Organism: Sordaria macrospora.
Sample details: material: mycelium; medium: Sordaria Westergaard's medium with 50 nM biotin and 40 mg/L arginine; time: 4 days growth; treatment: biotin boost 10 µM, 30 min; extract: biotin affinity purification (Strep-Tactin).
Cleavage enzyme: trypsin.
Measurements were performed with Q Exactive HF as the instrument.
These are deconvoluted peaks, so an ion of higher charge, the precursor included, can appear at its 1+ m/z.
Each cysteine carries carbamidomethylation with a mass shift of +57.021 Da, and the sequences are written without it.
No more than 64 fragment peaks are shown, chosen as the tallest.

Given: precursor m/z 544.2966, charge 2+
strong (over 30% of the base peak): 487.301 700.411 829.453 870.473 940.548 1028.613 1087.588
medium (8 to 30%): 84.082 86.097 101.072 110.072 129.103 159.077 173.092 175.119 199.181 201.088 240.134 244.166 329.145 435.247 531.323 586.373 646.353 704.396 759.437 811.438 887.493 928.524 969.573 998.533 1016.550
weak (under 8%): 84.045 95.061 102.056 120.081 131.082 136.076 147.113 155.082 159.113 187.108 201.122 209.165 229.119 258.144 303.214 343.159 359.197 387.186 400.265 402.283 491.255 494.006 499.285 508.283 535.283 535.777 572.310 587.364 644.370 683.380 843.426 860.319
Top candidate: AEQLDEVKR
Confidence: very likely
Elemental formula: C45H78N14O17
Bonds covered: 7 of 8
Protein: ABC transporter domain-containing protein (SMACR_05099, A0A8S8ZWU8)
Taxon: Sordaria macrospora
Observed mass: 1086.579 Da
Stretches of unproven order: A1-E2
Assignments: 870.473 = y7-NH3, 759.437 = y6, 646.353 = y5, 887.493 = y7, 175.119 = y1, 173.092 = a2, 201.088 = b2, 101.072 = Imm-Q, 86.097 = Imm-L/I, 998.533 = y8-H2O, 435.247 = y7-H2O²⁺, 84.082 = Imm-K-NH3, 329.145 = b3, 531.323 = y4, 102.056 = Imm-E, 84.045 = Imm-E-H2O, 402.283 = y3, 303.214 = y2, 535.777 = precursor-NH3²⁺, 535.283 = precursor-H2O²⁺
Probably co-isolated: ASVENVSRPK/2 at m/z 543.80, with 147.113 = y1, 159.077 = b2, 244.166 = y2, 258.144 = b3, 387.186 = b4, 400.265 = y3, 487.301 = y4, 700.411 = y6, 829.453 = y7, 928.524 = y8